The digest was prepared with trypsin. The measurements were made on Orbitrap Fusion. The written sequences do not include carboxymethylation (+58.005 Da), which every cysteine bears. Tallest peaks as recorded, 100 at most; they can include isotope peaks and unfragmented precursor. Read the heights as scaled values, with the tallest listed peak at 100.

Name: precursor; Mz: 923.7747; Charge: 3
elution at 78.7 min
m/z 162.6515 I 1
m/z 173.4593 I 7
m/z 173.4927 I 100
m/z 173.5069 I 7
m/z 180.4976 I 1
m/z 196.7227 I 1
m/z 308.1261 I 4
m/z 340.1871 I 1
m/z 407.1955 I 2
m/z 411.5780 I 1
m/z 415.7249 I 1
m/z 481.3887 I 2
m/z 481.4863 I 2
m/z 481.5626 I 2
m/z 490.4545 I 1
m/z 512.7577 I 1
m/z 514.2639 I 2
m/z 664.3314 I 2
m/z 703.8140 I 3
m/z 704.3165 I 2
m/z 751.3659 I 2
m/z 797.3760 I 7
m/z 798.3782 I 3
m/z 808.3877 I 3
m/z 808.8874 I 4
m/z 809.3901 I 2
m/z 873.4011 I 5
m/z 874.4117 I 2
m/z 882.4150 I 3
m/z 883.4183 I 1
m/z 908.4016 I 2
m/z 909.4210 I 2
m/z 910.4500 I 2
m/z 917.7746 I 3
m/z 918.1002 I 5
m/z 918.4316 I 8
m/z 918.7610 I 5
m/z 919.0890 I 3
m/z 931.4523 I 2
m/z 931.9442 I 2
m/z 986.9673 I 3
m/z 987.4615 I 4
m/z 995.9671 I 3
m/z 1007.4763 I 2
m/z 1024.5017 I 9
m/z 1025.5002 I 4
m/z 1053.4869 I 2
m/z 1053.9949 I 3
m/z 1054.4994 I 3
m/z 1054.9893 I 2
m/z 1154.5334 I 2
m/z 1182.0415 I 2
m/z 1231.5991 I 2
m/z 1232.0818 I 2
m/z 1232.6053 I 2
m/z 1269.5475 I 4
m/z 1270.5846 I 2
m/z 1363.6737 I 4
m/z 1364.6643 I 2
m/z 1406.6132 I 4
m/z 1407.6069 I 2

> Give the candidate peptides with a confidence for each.
RDELPADLNPLEHDFVEDKEVCK
Conf.: 0.99

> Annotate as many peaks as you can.
308.1261 = y2, 340.1871 = int ELP, 407.1955 = y3, 512.7577 = b9 2+, 514.2639 = b4, 664.3314 = y5, 703.8140 = y11 2+, 704.3165 = y11 2+ M+1, 797.3760 = b7, 798.3782 = b7 M+1, 808.3877 = b14 2+, 808.8874 = b14 2+ M+1, 809.3901 = b14 2+ M+2, 873.4011 = y14 2+, 908.4016 = y7, 910.4500 = b8, 917.7746 = precursor-H2O 3+, 918.1002 = precursor-NH3 3+, 918.4316 = precursor-NH3 3+ M+1, 918.7610 = precursor-NH3 3+ M+2, 919.0890 = precursor-NH3 3+ M+3, 931.4523 = b16 2+, 986.9673 = y16 2+, 987.4615 = b17-NH3 2+, 995.9671 = b17 2+, 1007.4763 = y8, 1024.5017 = b9, 1025.5002 = b9 M+1, 1053.4869 = b18 2+, 1053.9949 = b18 2+ M+1, 1054.4994 = b18 2+ M+2, 1154.5334 = y9, 1182.0415 = b20 2+, 1231.5991 = b21 2+, 1269.5475 = y10, 1363.6737 = b12, 1406.6132 = y11, 1407.6069 = y11 M+1

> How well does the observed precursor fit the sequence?
The m/z should be 923.7727 in theory, so the error is +2.1 ppm.

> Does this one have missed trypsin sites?
Total missed: 2 (after R1 and K19).

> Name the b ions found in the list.
b4, b7, b8, b9, b12, b14, b16, b17, b18, b20 and b21.